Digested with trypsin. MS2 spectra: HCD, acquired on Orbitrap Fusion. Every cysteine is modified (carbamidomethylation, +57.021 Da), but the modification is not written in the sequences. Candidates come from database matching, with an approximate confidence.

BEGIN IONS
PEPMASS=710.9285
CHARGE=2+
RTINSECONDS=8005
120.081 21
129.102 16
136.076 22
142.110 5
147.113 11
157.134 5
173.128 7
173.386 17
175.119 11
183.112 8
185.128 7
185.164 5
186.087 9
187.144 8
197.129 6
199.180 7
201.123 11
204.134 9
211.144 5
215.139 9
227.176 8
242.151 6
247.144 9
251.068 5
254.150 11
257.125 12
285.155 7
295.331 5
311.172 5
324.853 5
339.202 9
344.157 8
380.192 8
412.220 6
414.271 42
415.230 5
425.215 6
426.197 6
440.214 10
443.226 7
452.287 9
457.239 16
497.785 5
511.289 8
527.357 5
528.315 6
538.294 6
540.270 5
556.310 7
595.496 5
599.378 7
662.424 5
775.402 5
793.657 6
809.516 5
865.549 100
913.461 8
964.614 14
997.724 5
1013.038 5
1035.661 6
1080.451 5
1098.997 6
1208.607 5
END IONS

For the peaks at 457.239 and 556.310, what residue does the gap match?
The spacing comes out at 99.071. That corresponds to valine (V), residue mass 99.068.

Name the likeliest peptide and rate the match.
1. LSANAVPIQIPIGK - 0.99

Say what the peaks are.
865.549 y8, 414.271 y4, 129.102 y1-H2O, 457.239 b5, 964.614 y9, 257.125 internal ANA, 254.150 b3-H2O, 201.123 b2, 147.113 y1, 440.214 b5-NH3, 186.087 internal AN, 204.134 y2, 339.202 internal PIQ, 452.287 internal PIQI, 183.112 b2-H2O, 344.157 internal SANA, 285.155 internal NAV, 556.310 b6, 173.128 a2, 242.151 internal IQ, 528.315 a6, 1035.661 y10, 538.294 b6-H2O, 197.129 internal VP, 211.144 internal PI, 527.357 y5, 662.424 internal PIQIPI

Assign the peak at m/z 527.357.
Ion y5 is the peak at m/z 527.357: the last 5 residues (IPIGK), charge 1+.

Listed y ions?
y1, y2, y4, y5, y8, y9 and y10.

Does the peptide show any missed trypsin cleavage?
Zero.